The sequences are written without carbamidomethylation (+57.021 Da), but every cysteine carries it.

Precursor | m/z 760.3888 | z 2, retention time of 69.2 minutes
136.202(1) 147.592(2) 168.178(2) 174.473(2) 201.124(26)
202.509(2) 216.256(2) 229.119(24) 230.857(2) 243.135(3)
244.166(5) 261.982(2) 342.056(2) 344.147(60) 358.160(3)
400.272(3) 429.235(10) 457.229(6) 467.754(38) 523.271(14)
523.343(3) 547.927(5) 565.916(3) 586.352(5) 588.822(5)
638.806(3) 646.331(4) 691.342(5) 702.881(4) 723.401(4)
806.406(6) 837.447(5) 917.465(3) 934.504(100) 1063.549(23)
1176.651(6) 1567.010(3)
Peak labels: 201.124 [a2], 229.119 [b2], 243.135 [internal-IE], 244.166 [y2], 344.147 [b3], 358.160 [internal-DIE], 400.272 [y3], 429.235 [a4], 457.229 [b4], 467.754 [y8^2+], 523.271 [y9-H2O^2+], 586.352 [y4], 588.822 [y10^2+], 638.806 [b11^2+], 646.331 [y11^2+], 691.342 [internal-PGGHWR], 702.881 [y12^2+], 723.401 [y5], 837.447 [y7], 917.465 [y8-NH3], 934.504 [y8], 1063.549 [y9], 1176.651 [y10]
Top candidate: DLDIEPGGHWRPK
Reliability: 99%
Modified residues: none
Calculated monoisotopic mass: 1518.7579 Da
Organism: Homo sapiens
Stretches of unproven order: P12-K13

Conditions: The material is from Homo sapiens. Enzyme used for proteolysis: trypsin. Fragmentation technique: HCD.